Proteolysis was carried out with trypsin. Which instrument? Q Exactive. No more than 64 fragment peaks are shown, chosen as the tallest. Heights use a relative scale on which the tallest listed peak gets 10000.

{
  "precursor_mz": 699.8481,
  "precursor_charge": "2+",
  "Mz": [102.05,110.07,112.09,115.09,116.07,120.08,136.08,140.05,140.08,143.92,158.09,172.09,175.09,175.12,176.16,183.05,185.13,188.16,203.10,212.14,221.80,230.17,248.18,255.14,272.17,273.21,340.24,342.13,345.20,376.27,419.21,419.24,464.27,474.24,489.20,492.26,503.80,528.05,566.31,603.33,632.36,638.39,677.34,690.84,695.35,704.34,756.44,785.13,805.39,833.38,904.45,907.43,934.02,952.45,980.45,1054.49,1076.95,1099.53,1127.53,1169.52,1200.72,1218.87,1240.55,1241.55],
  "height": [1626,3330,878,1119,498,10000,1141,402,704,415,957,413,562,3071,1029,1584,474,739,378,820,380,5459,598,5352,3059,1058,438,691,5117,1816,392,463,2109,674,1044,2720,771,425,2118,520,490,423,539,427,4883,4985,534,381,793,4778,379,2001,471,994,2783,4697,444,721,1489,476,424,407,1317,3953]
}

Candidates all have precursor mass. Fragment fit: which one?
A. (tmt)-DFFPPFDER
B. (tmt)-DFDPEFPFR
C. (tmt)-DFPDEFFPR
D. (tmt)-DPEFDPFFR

Choice C, (tmt)-DFPDEFFPR. How many b and y ions match? 5 for A, 11 for B, 13 for C and 5 for D.

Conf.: 99%
Annotation: [(120.08, "imm F"), (230.17, "tag ion"), (255.14, "y2-NH3"), (345.20, "b1"), (704.34, "b4"), (695.35, "y5"), (833.38, "b5"), (1054.49, "y8"), (175.12, "y1"), (272.17, "y2"), (980.45, "b6"), (492.26, "b2"), (566.31, "y4"), (464.27, "a2"), (907.43, "y7"), (102.05, "imm E"), (1127.53, "b7"), (489.20, "int. FPDE"), (952.45, "a6"), (158.09, "y1-NH3"), (112.09, "imm R-NH3"), (805.39, "a5"), (1099.53, "a7"), (342.13, "int. PDE"), (677.34, "y5-H2O"), (419.24, "y3"), (690.84, "parent-H2O^2+")]